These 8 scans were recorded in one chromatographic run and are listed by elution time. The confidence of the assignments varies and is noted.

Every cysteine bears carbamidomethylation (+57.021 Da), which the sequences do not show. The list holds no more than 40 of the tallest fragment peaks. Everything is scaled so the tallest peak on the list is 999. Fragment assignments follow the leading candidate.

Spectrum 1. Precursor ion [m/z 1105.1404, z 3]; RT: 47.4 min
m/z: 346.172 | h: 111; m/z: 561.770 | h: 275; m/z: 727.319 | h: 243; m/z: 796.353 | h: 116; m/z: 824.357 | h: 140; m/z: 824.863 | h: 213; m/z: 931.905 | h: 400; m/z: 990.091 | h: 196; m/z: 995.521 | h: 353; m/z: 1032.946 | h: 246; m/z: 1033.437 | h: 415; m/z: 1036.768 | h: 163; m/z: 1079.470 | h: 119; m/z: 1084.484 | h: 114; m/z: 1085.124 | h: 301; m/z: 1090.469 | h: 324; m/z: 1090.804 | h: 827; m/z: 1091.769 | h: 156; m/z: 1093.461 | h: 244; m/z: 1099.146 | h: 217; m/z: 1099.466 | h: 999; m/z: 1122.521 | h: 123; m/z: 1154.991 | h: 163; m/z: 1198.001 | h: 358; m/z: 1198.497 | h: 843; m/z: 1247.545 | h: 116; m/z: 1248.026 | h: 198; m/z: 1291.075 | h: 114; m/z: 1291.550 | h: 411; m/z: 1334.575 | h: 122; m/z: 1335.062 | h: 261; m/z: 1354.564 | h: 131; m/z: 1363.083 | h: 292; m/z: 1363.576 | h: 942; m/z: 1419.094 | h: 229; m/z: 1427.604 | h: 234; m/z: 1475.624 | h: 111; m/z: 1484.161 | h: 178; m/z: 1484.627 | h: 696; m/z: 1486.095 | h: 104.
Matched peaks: y10 (1122.521), y10^2 (561.770), y13^2 +SED (727.319), y15^2 +GH (824.357), y17^2 +SQ (931.905), y19^2 +SD (1032.946), y20^2 +D (1090.469), y22^2 +SQ (1198.001), y26^2 (1363.083), b12 (1247.545), b13 +S (1334.575), y26-17^2 (1354.564), y28-17^2 (1475.624), y15^2 M+1 (824.863), y22^2 M+1 (1198.497), y26^2 M+1 (1363.576)
Shortlist:
* TSRNQGSSVSQDSDSQGHSEDSERWSGSASR at M+2	0.35
* TSRN[+0.9840]QGSSVSQDSDSQGHSEDSERWSGSASR at M+1	0.30
* TSRNQ[+0.9840]GSSVSQDSDSQGHSEDSERWSGSASR at M+1	0.10
* TSRNQGSSVSQ[+0.9840]DSDSQGHSEDSERWSGSASR at M+1	0.10
A deamidated peptide is hard to tell from a heavier isotope of the unmodified one.
Protein's organism: Homo sapiens

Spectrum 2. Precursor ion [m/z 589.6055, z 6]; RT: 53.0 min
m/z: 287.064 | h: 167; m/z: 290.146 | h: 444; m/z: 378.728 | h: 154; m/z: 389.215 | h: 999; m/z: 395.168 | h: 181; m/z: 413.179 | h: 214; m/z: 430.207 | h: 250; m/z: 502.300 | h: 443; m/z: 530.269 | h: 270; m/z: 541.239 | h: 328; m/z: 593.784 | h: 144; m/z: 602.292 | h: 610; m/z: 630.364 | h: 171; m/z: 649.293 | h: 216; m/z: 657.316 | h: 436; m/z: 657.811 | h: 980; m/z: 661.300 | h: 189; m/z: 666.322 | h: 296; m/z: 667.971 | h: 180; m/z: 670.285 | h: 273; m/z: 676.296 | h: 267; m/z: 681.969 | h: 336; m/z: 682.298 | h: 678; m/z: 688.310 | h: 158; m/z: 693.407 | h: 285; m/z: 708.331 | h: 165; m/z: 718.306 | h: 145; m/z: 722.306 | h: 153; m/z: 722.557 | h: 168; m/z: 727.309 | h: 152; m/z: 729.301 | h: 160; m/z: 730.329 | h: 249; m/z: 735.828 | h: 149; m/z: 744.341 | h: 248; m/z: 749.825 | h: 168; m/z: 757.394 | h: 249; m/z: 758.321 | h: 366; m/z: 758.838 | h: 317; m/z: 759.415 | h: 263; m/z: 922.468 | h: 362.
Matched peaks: y2 +DR (290.146), y3 +V (389.215), y4 +L (502.300), y5 +Q (630.364), y7 +YE (922.468), y8^2 +H (530.269), y10^2 +GS (602.292), y11^2 +Q (666.322), b4 (413.179), b5 +Q (541.239), b6 +E (670.285), b7 +G (727.309), b12^2 (661.300), b14^2 +GH (758.321), b21^3 (682.298), y10-17^2 (593.784), y11-18^2 (657.316), y11-17^2 (657.811), b4-18 (395.168), b14-17^2 (749.825)
Shortlist:
* HSTSQEGQDTIHGHPGSSSGGRQGSHYEQLVDR at M+1	0.85
Bond coverage: 15 of 32
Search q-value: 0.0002
Protein's organism: Homo sapiens
Order not shown by the fragments: H1-S4, Q8-H12, G13-H14, P15-G21, G24-S25, Y27-E28, D32-R33

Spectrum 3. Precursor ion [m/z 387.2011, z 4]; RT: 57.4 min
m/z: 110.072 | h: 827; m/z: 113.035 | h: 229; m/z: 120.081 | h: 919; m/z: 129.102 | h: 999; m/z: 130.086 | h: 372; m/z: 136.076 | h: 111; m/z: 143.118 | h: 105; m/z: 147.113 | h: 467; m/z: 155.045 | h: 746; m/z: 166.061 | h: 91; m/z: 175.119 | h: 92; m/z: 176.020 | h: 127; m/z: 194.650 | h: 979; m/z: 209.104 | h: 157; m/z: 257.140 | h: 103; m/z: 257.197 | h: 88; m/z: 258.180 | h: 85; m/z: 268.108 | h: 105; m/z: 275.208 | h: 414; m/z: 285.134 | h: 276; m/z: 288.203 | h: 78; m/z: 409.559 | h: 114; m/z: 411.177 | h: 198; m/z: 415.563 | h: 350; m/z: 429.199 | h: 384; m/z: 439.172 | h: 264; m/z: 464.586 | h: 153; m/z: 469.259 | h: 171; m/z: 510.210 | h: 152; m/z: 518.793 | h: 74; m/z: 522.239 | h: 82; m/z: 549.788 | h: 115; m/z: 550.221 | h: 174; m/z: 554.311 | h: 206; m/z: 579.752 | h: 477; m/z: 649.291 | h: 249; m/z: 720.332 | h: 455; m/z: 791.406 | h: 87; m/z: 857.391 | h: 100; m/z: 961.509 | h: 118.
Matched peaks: y1 +K (147.113), y2 +K (275.208), y3^2 +L (194.650), y7^2 (469.259), y8^2 +V (518.793), y9^2 +A (554.311), y10^3 +H (415.563), y11^3 +F (464.586), b2 +GN[-17.0265] (155.045), b4 +FH (439.172), b5 +A (510.210), b9^2 (522.239), b10^2 +D (579.752), y1-18 (129.102), y1-17 (130.086), y2-18 (257.197), y2-17 (258.180), a4 (411.177), internal HA (209.104), internal FH-28 (257.140), internal FH (285.134), immonium H (110.072), immonium F (120.081), immonium Y (136.076)
Shortlist:
* GN[-17.0265]FHAVYRDDLKK	0.70

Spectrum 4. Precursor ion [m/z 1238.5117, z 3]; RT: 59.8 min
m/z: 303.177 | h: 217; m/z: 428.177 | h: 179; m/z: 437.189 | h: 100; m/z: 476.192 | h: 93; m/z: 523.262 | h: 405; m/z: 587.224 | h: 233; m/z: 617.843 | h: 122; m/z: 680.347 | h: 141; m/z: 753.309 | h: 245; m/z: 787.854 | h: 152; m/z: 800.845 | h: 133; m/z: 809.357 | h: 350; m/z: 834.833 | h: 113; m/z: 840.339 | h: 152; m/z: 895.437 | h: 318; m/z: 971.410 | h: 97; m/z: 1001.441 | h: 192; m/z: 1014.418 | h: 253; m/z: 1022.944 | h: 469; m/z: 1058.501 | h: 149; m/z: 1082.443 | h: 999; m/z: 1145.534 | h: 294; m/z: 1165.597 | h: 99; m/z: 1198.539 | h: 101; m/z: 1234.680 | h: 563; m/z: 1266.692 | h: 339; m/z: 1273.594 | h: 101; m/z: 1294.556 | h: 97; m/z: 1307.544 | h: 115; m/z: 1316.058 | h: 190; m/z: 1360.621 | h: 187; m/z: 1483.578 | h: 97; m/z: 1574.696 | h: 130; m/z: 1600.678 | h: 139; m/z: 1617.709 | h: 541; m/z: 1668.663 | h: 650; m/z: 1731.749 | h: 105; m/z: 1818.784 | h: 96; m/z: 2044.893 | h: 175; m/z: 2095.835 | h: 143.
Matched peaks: y3 +GAR (303.177), y5 +GY (523.262), y8 +SQ[+0.9840]R (895.437), y9 +Y (1058.501), y10 +S (1145.534), y11 +Q (1273.594), y12 +S (1360.621), y14 +PC (1617.709), y14^2 (809.357), y15 +N (1731.749), y16 +S (1818.784), y18 +PE (2044.893), y18^2 (1022.944), y24^2 (1316.058), b5 (437.189), b8 +GCV (753.309), b9 +S (840.339), b12 +GGQ (1082.443), b16 (1483.578), b18 +GQ (1668.663), b18^2 (834.833), b22 (2095.835), y14-17 (1600.678), y14-17^2 (800.845), y24-17^2 (1307.544), internal PESN (428.177), internal PSGCGQ (587.224)
Shortlist:
* GGQGHGCVSGGQPSGCGQPESNPCSQSYSQ[+0.9840]RGYGAR at M+1	0.90
Bond coverage: 16 of 35
Protein's organism: Homo sapiens
Order not shown by the fragments: G1-H5, G6-V8, G10-Q12, P13-C16, G17-Q18, P19-E20, P23-C24, S29-R31, G32-Y33, G34-R36

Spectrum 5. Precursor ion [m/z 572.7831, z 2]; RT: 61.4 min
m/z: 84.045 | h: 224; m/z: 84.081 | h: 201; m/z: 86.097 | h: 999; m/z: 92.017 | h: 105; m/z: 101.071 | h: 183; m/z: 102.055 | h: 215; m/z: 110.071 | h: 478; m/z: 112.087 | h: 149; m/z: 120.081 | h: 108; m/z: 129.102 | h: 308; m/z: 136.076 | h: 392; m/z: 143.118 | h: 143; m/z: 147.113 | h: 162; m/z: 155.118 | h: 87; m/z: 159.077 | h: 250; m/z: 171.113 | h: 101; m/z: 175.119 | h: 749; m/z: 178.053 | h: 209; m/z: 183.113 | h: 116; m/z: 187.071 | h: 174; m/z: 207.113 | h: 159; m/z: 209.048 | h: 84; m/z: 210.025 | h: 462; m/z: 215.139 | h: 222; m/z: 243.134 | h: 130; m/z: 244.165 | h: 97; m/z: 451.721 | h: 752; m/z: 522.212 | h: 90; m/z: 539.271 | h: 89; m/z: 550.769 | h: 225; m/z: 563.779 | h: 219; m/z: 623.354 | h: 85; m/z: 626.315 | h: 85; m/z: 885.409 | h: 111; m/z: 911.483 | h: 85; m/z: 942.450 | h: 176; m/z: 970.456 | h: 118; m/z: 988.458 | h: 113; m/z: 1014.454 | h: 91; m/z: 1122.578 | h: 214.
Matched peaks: no ion series assigned
Shortlist: unidentified

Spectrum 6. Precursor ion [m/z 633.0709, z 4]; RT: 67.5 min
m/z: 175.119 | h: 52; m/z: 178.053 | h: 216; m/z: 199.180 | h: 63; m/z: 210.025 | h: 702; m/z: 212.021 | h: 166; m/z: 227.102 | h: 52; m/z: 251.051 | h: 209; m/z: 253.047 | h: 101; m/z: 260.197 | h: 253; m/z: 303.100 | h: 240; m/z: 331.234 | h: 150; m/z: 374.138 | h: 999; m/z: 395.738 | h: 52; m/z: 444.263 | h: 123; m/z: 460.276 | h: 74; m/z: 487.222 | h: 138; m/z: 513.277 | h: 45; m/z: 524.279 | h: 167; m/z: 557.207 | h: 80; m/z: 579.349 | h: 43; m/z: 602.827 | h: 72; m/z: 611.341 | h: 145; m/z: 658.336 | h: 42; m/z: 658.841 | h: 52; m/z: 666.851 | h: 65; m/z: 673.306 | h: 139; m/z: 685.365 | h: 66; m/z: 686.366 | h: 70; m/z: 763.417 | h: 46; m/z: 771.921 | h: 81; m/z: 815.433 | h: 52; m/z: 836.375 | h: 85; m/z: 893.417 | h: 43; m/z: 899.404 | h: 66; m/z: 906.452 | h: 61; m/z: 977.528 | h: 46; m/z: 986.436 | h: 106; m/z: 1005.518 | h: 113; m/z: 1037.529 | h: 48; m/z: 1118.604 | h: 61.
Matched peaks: y1 +R (175.119), y7^2 (395.738), y8^2 +P (444.263), y9^2 +C (524.279), y11^2 +Q[+0.9840]R (666.851), y13^2 +PL (771.921), y14^2 +S (815.433), b4 (513.277), b5 +C (673.306), b7 +PE (899.404), b8 +S (986.436), y11-17^2 (658.336), y11-17^2 M+1 (658.841)
Shortlist:
* RLDQCPESPLQ[+0.9840]RCPPPAPRPR at M+1	0.90
Bond coverage: 9 of 20
Protein's organism: Homo sapiens
Order not shown by the fragments: R1-Q4, P6-E7, P9-L10, Q11-R12, P15-P20

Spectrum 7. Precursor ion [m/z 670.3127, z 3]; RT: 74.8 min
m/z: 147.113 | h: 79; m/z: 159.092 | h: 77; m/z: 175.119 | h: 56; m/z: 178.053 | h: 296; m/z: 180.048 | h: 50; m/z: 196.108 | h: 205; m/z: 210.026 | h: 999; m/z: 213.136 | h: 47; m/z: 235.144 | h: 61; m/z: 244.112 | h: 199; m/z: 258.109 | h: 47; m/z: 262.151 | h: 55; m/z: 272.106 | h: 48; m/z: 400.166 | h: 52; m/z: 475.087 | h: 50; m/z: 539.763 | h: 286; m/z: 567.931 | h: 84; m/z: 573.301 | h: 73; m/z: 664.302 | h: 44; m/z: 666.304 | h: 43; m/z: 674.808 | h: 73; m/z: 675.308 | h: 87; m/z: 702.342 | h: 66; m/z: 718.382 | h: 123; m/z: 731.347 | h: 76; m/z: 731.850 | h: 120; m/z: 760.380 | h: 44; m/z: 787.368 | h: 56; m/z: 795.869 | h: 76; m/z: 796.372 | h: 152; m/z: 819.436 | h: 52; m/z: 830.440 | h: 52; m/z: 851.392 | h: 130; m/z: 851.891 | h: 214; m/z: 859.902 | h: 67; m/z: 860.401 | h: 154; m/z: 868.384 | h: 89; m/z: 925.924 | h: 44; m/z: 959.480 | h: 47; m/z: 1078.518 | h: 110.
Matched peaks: y1 +K (147.113), y6 (573.301), y7 +E (702.342), y8 +K (830.440), y9 +E (959.480), y12^2 +EEM (674.808), y13^2 +I (731.347), y14^2 +E (795.869), y15^2 +Q[+0.9840] (860.401), y16^2 +M (925.924), y15-18^2 (851.392), b3-17 (400.166), y12^2 M+1 (675.308), y13^2 M+1 (731.850), y14^2 M+1 (796.372), y15-18^2 M+1 (851.891)
Shortlist:
* RMQ[+0.9840]EIEEMEKESGPGQK at M+2	0.60
* RMQEIEEMEKESGPGQK at M+3	0.25
A deamidated peptide is hard to tell from a heavier isotope of the unmodified one.
Protein's organism: Homo sapiens

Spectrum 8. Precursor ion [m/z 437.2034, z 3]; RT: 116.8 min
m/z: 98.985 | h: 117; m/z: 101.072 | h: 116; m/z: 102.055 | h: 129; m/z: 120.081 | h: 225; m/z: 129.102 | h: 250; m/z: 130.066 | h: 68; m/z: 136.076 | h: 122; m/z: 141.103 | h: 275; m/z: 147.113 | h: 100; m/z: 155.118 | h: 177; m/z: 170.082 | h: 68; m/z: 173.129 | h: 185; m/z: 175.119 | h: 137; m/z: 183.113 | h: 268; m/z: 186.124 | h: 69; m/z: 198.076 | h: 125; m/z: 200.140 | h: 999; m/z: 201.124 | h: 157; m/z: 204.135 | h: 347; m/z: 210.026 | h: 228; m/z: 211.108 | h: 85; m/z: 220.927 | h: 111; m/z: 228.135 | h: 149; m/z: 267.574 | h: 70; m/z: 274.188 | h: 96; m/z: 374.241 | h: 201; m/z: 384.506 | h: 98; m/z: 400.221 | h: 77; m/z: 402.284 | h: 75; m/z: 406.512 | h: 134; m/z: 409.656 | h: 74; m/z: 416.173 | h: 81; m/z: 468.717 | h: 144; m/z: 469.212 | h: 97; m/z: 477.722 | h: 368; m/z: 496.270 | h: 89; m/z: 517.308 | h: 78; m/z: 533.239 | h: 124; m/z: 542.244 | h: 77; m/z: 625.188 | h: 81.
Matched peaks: y1 +K (147.113), y2 +G (204.135), y4 +GI (374.241), b2 +NI (228.135), y1-18 (129.102), y2-18 (186.124), b2-17 (211.108), a2 (200.140), immonium Q (101.072), immonium E (102.055)
Shortlist:
* NIEDVIAQGIGK and an iron(III) ion in place of three protons (+52.911 Da), position not fixed by the fragments	0.40

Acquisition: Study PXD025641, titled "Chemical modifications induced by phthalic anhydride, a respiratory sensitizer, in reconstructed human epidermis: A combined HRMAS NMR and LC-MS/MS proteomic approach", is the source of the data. The material is from Homo sapiens. Sample conditions: material: reconstructed human epidermis. The protease here was trypsin. MS/MS acquired on Q Exactive HF.